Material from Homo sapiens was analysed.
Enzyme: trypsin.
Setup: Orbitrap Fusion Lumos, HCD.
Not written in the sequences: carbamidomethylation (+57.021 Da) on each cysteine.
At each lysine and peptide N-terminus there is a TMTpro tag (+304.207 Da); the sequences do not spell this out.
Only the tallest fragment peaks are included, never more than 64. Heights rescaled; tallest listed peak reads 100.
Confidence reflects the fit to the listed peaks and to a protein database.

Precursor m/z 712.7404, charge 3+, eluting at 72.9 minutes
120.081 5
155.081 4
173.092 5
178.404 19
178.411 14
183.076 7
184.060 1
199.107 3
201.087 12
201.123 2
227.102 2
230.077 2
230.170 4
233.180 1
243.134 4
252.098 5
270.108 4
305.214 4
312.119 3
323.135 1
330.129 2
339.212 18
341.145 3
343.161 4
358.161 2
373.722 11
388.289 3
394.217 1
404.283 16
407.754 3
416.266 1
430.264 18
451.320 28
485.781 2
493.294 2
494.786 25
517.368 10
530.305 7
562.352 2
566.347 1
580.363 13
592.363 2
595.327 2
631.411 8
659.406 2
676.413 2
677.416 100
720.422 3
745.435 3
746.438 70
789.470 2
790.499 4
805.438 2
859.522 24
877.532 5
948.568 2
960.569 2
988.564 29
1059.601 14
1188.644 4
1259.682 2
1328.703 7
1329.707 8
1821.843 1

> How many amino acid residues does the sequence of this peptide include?
It has 14 residues.

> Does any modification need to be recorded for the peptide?
No, none to report.

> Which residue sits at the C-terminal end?
Lysine, symbol K.

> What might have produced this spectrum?
VLNDLEAEASLPEK
How sure: 99%

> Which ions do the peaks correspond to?
677.416 -> y3, 746.438 -> b4, 988.564 -> b6, 451.320 -> y1, 859.522 -> b5, 339.212 -> y3^2+, 430.264 -> y5-18^2+, 404.283 -> b1, 1059.601 -> b7, 580.363 -> y2, 201.087 -> int EA, 517.368 -> b2, 1329.707 -> b10-18 iso1, 631.411 -> b3, 183.076 -> int EA-18, 530.305 -> y7-18^2+, 1328.703 -> b10-18, 173.092 -> int EA-28, 877.532 -> y5, 1188.644 -> b8, 305.214 -> tag ion, 790.499 -> y4, 243.134 -> int LE, 343.161 -> int LND, 199.107 -> int PE-28, 312.119 -> int EAE-18, 562.352 -> y2-18, 960.569 -> a6, 230.077 -> int ND, 358.161 -> int DLE, 1259.682 -> b9, 227.102 -> int PE, 659.406 -> y3-18, 948.568 -> y6, 330.129 -> int EAE, 201.123 -> int SL

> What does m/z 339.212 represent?
The peak at m/z 339.212 belongs to y3^2+, i.e. the last 3 residues (PEK), charge 2+.